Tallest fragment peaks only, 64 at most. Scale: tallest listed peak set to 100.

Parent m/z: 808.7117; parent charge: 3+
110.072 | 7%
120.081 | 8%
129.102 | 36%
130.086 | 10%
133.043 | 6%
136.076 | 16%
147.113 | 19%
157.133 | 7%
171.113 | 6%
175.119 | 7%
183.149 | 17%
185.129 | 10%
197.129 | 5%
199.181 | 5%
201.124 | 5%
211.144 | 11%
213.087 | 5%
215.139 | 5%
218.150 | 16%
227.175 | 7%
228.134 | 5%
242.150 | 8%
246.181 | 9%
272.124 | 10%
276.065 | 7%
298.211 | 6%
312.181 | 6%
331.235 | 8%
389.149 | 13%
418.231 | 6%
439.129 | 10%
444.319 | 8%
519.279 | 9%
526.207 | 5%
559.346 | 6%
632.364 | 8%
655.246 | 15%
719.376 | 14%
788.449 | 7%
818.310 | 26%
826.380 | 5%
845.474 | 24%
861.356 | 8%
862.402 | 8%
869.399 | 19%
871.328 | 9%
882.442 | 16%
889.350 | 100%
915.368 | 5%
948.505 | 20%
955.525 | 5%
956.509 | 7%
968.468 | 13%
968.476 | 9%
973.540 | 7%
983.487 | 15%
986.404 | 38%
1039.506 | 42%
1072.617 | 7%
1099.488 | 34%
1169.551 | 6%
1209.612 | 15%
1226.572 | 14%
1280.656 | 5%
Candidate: C[Carbamidomethyl]LN[Deamidated]HEYAPIVGDATYC[Carbamidomethyl]DLIAK
Chance of being right: 98%
Alternative assignments: none found
Molecular formula: C106H162N26O35S2
Error: -0.2 ppm
Intensity explained: 64%
Bonds covered: 17 of 20
Measured neutral mass: 2423.113 Da
Residues whose order the peaks leave open: C1-N3, D12-A13
Annotation:
889.350	b7
986.404	b8
129.102	y1-H2O
1099.488	b9
818.310	b6
147.113	y1
183.149	int PI-CO
218.150	y2
882.442	y7
136.076	immonium Y
655.246	b5
983.487	y8
1226.572	y11
719.376	y6
389.149	b3
211.144	int PI
130.086	y1-NH3
272.124	int VGD
185.129	int IA
439.129	int YC[Carbamidomethyl]D
861.356	a7
331.235	y3
444.319	y4
110.072	immonium H
276.065	int C[Carbamidomethyl]D
157.133	int IA-CO
227.175	int LI
559.346	y5
1169.551	y10
298.211	int LIA
133.043	a1
526.207	b4
201.124	y2-NH3
199.181	int LI-CO

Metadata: The study's record names Spodoptera frugiperda and Trichoplusia ni. Digestion enzyme: trypsin. Charge deconvolution was applied to those fragments whose charge was readable.